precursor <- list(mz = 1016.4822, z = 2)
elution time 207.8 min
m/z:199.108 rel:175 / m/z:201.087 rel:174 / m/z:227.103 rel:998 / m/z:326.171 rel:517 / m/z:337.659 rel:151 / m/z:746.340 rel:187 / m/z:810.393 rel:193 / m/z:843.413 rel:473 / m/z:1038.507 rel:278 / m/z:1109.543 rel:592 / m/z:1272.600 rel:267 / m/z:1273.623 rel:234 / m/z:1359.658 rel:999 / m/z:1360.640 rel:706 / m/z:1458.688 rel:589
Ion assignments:
int PE-CO	199.108
b2	201.087
int PE	227.103
int PEV	326.171
y7	810.393
y9	1038.507
y10	1109.543
y11	1272.600
y12	1359.658
y13	1458.688
Candidate: EAFPEVSYADIFQMASAR
Confidence in the match: 90%
Modified residues: none; Calculated monoisotopic mass: 2030.9408 Da; Precursor error: +4.5 ppm; Backbone bonds with an ion: 7 of 17; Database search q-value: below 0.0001; Protein: Ascorbate peroxidase (ApxS, B8C590); Neutral mass: 2030.950 Da

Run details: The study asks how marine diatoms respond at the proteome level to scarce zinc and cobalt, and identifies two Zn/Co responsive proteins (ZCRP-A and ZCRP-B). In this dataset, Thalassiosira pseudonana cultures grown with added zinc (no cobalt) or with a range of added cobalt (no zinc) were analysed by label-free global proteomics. Sample details: organism: Thalassiosira pseudonana; strain: CCMP1335; material: whole cells; treatment: zinc added (no cobalt); time: log phase; medium: EDTA-buffered trace metal seawater medium. Digestion: trypsin. Instrument for these spectra: Q Exactive.